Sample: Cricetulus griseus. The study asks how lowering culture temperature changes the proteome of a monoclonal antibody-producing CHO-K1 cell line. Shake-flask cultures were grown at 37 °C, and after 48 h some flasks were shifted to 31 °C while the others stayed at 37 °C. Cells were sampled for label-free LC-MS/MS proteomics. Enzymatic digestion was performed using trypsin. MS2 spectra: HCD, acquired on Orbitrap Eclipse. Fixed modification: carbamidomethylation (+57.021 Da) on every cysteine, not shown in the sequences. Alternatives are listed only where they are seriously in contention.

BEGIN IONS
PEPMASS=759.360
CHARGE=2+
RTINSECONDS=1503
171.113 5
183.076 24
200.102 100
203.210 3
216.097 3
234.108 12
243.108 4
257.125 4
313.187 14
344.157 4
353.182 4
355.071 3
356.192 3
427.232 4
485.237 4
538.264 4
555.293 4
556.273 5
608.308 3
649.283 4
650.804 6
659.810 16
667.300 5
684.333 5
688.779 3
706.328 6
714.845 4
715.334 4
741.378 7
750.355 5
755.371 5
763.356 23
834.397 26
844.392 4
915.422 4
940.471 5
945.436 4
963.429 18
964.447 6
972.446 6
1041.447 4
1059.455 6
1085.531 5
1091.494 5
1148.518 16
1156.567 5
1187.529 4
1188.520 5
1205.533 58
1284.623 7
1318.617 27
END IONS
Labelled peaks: 171.113 = internal-IG, 183.076 = b2-17, 200.102 = b2, 216.097 = y3-18, 234.108 = y3, 243.108 = internal-GGQ, 313.187 = b3, 344.157 = y4-18, 353.182 = b4-17, 356.192 = internal-QIGG, 427.232 = b5, 538.264 = b6-17, 555.293 = b6, 650.804 = y14-18^2, 659.810 = y14^2, 667.300 = b7-17, 684.333 = b7, 706.328 = y7, 714.845 = b15^2, 715.334 = y15-17^2, 750.355 = prec-18^2, 755.371 = b8, 763.356 = y8, 834.397 = y9, 940.471 = b10, 945.436 = y10-18, 963.429 = y10, 1091.494 = y11, 1148.518 = y12, 1156.567 = b12, 1187.529 = y13-18, 1188.520 = y13-17, 1205.533 = y13, 1284.623 = b13, 1318.617 = y14
Leading candidate: AQIGGQEAGKSEQSGA (0.99)
PTMs: none | Calculated mass: 1516.7118 Da | Matched intensity: 86% | Order not shown by the fragments: A1-Q2, S11-E12, S14-G15